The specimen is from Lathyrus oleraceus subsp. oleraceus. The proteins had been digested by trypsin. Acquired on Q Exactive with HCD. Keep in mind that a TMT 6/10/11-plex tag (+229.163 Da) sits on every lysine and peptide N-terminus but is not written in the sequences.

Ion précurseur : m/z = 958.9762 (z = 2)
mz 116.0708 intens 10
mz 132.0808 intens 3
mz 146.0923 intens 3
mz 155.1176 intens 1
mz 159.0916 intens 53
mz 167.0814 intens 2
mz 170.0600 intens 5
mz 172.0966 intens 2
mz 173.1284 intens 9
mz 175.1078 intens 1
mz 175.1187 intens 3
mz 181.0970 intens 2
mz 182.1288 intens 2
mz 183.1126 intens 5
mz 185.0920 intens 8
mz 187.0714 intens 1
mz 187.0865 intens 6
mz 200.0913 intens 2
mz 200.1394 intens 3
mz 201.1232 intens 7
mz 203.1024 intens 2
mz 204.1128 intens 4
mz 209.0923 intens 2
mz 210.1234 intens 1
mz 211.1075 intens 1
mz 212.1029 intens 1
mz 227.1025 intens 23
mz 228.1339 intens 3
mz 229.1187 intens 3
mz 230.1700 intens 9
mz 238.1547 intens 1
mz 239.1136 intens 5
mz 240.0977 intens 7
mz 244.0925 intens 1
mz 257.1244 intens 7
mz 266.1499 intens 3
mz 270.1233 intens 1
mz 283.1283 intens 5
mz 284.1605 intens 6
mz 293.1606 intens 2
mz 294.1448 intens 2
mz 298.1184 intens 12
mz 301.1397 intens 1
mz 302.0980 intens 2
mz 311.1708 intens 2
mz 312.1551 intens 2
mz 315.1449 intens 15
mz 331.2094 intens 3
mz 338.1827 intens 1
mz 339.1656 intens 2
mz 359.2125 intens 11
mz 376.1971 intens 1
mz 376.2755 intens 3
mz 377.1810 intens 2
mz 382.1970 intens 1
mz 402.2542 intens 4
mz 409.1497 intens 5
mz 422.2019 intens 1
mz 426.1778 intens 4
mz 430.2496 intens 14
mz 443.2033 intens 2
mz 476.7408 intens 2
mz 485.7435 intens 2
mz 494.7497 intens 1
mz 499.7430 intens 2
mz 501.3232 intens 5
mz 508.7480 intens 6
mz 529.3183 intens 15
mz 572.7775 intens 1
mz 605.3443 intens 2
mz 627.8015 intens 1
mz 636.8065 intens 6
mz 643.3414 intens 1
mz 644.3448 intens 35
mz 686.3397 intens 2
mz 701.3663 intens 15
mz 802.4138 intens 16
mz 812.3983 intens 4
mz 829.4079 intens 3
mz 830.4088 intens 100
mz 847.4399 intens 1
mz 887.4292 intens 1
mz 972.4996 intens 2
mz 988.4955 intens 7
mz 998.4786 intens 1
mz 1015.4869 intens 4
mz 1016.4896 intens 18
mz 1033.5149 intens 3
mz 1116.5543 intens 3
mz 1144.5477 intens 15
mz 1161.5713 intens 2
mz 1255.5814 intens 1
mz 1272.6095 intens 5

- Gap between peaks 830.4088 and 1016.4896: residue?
  Between the peaks lies a gap of 186.0808, matching tryptophan (W), for which the residue mass is 186.0793.

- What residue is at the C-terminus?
  Proline, written P.

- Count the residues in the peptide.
  The peptide has 15 residues.

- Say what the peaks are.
  116.07 is y1 +P | 359.21 is b1 +E | 430.25 is b2 +A | 529.32 is b3 +V | 644.34 is b4 +D | 701.37 is b5 +G | 830.41 is b6 +E | 1016.49 is b7 +W | 1144.55 is b8 +Q | 1272.61 is b9 +Q | 227.10 is y2-H2O | 812.40 is b6-H2O | 998.48 is b7-H2O | 1255.58 is b9-NH3 | 402.25 is a2 | 501.32 is a3 | 802.41 is a6 | 988.50 is a7 | 1116.55 is a8 | 173.13 is internal VT-CO | 175.11 is internal TT-CO | 183.11 is internal VT-H2O | 185.09 is internal TT-H2O | 187.07 is internal GE | 200.14 is internal QV-CO | 201.12 is internal VT | 203.10 is internal TT | 211.11 is internal VE-H2O | 228.13 is internal QV | 229.12 is internal VE | 257.12 is internal QQ | 302.10 is internal DGE | 315.14 is internal WQ | 443.20 is internal WQQ | 159.09 is imm(W) | 230.17 is intact tag

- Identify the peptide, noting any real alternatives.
    EAVDGEWQQVTTVEP: 99%

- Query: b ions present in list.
  b1, b2, b3, b4, b5, b6, b7, b8 and b9.